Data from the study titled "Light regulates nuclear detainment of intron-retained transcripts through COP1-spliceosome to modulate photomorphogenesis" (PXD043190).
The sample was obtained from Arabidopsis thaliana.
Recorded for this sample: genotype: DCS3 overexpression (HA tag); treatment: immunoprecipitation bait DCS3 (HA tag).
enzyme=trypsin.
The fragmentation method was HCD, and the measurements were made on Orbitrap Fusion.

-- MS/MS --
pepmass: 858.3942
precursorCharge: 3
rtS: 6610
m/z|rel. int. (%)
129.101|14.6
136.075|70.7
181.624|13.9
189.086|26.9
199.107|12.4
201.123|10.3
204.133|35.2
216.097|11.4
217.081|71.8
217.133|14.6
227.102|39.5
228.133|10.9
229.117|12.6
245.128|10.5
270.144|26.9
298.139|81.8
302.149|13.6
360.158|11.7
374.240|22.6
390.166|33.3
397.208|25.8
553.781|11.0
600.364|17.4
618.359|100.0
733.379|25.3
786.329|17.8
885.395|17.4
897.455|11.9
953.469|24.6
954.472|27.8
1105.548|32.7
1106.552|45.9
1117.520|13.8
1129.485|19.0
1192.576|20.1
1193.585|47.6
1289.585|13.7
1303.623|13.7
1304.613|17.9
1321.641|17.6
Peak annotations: 204.133 = y(2) +GK, 374.240 = y(4) +GL, 618.359 = y(6) +PF, 733.379 = y(7) +D, 953.469 = y(9) +GY, 217.081 = b(2) +SE, 129.101 = y(1)-H2O, 189.086 = a(2), 228.133 = internal-VAG, 302.149 = internal-PFG, 390.166 = internal-PEY, 136.075 = immonium Y, 954.472 = y(9) isotope
Possible sequences:
1. SEIPEYLN(-nh3)GEVAGDYGYDPFGLGK - 30%